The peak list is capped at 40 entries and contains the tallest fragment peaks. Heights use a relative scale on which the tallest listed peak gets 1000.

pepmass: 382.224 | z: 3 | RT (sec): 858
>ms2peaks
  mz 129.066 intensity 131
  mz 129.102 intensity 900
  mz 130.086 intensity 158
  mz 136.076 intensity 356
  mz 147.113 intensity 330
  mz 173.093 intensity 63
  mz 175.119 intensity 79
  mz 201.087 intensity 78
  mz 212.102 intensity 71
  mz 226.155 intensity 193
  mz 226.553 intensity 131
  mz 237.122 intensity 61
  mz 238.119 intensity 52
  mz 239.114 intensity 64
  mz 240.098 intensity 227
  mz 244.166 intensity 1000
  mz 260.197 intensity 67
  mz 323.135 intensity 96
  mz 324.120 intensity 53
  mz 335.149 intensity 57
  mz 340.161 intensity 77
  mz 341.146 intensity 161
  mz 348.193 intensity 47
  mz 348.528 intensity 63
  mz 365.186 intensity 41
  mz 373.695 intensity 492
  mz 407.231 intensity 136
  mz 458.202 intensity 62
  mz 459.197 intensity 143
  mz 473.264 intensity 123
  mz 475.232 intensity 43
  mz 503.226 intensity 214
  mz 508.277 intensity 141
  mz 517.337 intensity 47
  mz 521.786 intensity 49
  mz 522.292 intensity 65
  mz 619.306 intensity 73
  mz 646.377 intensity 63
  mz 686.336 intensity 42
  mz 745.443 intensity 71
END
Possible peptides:
* AKAEVEKEIK: 90%
Chemical formula: C50H89N13O17
Matched intensity: 28%
Cleavages seen: 6 of 9
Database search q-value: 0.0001
Protein match: Ribonuclease Y (rny, H9UDW2)
Residues: 288-297
Neutral mass: 1143.650 Da
Fragment matches: y1-18 = 129.10, y1 = 147.11, y1-17 = 130.09, y8^2+ = 473.26, y6 = 745.44, y2 = 260.20, y5 = 646.38, y4 = 517.34

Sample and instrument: The biological material was derived from Fervidobacterium pennivorans DSM 9078. The protease here was trypsin. The peptides were measured on Orbitrap Exploris 480.